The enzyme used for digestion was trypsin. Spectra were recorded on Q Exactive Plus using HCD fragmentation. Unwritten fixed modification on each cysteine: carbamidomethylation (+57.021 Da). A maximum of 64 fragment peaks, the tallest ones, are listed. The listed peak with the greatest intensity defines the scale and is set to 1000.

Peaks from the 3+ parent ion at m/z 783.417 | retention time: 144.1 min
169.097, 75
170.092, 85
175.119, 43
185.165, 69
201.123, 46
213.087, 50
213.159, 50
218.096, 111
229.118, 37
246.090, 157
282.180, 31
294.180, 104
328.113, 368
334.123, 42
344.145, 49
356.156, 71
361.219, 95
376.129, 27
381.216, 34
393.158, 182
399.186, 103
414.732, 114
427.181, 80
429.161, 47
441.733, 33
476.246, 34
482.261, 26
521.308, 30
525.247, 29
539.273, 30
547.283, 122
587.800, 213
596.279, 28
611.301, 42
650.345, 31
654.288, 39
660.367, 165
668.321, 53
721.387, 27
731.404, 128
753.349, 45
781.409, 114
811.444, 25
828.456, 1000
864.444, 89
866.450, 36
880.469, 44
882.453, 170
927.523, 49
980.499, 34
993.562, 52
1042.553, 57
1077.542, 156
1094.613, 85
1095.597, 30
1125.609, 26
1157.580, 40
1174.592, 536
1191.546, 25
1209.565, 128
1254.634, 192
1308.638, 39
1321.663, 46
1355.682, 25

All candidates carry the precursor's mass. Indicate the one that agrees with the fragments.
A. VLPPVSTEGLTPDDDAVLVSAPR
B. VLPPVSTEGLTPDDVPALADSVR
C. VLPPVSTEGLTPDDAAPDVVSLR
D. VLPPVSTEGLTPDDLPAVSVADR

(B)
The b and y ion matches total 10 for A, 17 for B, 10 for C and 11 for D.

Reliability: very strong, 99%
Peak annotations: 828.456 y8 | 328.113 internal PDD | 1254.634 y12 | 660.367 y6 | 731.404 y7 | 547.283 y5 | 414.732 y8++ | 294.180 internal PPV | 361.219 y3 | 1094.613 b11 | 427.181 internal PDDV | 185.165 a2 | 1042.553 y10 | 993.562 b10 | 213.159 b2 | 927.523 y9 | 429.161 internal TPDD | 880.469 b9 | 175.119 y1 | 611.301 internal PPVSTE | 1157.580 y11 | 381.216 internal PPVS | 476.246 y4 | 282.180 internal PAL | 482.261 internal PPVST | 1355.682 y13